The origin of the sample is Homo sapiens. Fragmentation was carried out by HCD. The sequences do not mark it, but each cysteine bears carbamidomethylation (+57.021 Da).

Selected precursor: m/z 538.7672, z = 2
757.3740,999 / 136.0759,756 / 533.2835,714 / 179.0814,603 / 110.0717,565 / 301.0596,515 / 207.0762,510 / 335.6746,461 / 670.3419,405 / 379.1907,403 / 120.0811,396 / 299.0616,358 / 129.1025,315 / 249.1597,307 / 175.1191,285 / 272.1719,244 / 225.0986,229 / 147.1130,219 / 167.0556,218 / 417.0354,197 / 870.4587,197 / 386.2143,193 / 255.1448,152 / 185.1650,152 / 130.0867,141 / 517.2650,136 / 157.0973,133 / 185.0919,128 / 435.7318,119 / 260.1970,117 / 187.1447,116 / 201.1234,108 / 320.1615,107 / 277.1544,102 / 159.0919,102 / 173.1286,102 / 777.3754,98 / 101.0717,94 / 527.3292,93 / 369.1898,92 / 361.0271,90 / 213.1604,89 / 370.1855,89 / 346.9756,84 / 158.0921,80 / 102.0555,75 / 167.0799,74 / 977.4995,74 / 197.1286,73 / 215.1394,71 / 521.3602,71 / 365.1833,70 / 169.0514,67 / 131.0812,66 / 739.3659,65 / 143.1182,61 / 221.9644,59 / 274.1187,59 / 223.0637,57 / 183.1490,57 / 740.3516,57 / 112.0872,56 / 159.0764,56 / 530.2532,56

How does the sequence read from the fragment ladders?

Given a precursor m/z of 538.7672 and a charge of 2+, the neutral mass equals 1075.520 Da.

y series, C-terminal end first, starting from the mass of water plus a proton (19.018):
y1 175.1191: +156.1013 = R
y2 272.1719: +97.0528 = P
y3 386.2143: +114.0424 = N
y4 533.2835: +147.0692 = F
y5 670.3419: +137.0584 = H
y6 757.3740: +87.0321 = S
y7 870.4587: +113.0847 = L/I
Subtracting the last y ion from MH+: 206.07 = Y with the terminal +43.01

b ions read from the N-terminal end; the starting point is a proton (1.007):
b1 207.0762: +206.0689 = Y with the terminal +43.01
b2 320.1615: +113.0853 = L/I

Sequence matched: [Carbamyl]-YLSHFNPR (theoretical mass 1075.520 Da). Telling L from I takes more than these masses.

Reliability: 99%
Fragment annotation:
- imm. H, 110.07
- imm. R-NH3, 112.09
- imm. F, 120.08
- imm. Y, 136.08
- y1-NH3, 158.09
- internal-LS-CO, 173.13
- y1, 175.12
- a1, 179.08
- internal-LS, 201.12
- b1, 207.08
- internal-SH, 225.10
- y2-NH3, 255.14
- y2, 272.17
- b2, 320.16
- y5²⁺, 335.67
- y3-NH3, 369.19
- y6-H2O²⁺, 370.19
- y6²⁺, 379.19
- y3, 386.21
- y7²⁺, 435.73
- parent-NH3²⁺, 530.25
- y4, 533.28
- y5, 670.34
- y6-H2O, 739.37
- y6-NH3, 740.35
- y6, 757.37
- y7, 870.46